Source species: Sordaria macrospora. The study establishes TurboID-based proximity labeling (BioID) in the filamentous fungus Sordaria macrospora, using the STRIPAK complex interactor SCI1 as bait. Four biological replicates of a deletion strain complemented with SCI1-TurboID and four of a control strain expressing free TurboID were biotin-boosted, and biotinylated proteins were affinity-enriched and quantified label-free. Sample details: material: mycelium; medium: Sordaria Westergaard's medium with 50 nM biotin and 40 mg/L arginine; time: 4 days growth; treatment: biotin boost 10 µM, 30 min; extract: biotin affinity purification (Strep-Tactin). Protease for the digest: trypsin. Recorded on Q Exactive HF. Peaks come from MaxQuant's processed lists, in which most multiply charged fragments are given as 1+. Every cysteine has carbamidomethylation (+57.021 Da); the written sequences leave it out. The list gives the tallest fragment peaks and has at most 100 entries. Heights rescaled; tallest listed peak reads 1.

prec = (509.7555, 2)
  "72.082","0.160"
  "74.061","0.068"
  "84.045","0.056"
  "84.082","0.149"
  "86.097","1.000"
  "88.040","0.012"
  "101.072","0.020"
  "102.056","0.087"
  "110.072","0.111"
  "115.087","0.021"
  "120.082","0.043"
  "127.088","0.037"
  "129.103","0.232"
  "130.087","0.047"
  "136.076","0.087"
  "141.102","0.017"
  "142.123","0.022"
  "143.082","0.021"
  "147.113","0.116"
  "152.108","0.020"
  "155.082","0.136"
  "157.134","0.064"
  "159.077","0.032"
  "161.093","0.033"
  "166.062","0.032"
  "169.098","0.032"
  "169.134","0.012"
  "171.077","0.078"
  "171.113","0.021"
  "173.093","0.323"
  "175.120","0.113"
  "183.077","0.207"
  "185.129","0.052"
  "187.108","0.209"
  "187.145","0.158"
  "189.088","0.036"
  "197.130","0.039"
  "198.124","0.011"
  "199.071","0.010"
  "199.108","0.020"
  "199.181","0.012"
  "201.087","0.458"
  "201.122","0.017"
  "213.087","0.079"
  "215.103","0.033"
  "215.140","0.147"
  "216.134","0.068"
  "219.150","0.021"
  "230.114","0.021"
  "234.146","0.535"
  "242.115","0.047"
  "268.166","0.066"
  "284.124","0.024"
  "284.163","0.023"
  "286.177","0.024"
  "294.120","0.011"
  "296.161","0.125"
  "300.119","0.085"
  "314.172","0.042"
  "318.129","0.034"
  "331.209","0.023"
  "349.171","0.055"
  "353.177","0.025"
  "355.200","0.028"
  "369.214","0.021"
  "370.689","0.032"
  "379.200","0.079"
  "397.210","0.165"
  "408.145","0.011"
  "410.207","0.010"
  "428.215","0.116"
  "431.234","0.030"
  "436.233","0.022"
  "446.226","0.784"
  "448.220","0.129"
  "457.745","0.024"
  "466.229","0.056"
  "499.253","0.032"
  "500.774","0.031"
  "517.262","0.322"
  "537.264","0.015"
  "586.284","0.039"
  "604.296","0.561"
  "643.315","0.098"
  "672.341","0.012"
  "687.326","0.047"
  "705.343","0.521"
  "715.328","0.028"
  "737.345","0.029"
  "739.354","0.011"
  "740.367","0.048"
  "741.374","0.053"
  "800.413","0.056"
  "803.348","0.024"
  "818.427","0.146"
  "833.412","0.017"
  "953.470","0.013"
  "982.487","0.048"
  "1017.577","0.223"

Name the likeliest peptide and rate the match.
  EALTSAPDSK 99%

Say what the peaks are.
y(1) 147.113 | y(2) 234.146 | y(3) 349.171 | y(4) 446.226 | y(5) 517.262 | y(6) 604.296 | y(7) 705.343 | y(7)(2+) 353.177 | y(8) 818.427 | b(2) 201.087 | b(3) 314.172 | y(1)-H2O 129.103 | y(1)-NH3 130.087 | y(2)-H2O 216.134 | y(4)-H2O 428.215 | y(5)-H2O 499.253 | y(6)-H2O 586.284 | y(7)-H2O 687.326 | y(8)-H2O 800.413 | y(9)-H2O(2+) 436.233 | b(2)-H2O 183.077 | b(3)-H2O 296.161 | b(4)-H2O 397.210 | a(1) 102.056 | a(2) 173.093 | a(3) 286.177 | internal-AP-CO 141.102 | internal-AL-CO 157.134 | internal-SA 159.077 | internal-TS-CO 161.093 | internal-AP 169.098 | internal-TS-H2O 171.077 | internal-AL 185.129 | internal-LT-CO 187.145 | internal-TS 189.088 | internal-LT-H2O 197.130 | internal-PD 213.087 | internal-LT 215.140 | internal-APD 284.124 | internal-PDS 300.119 | immonium T 74.061 | immonium E-H2O 84.045 | immonium K-NH3 84.082 | immonium L/I 86.097 | immonium D 88.040

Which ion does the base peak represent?
For m/z 86.097, the assignment is immonium L/I: the immonium ion of leucine or isoleucine.

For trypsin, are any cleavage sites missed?
Zero missed sites.

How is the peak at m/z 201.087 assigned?
At m/z 201.087 the ion is b(2), which denotes the first 2 residues (EA), charge 1+.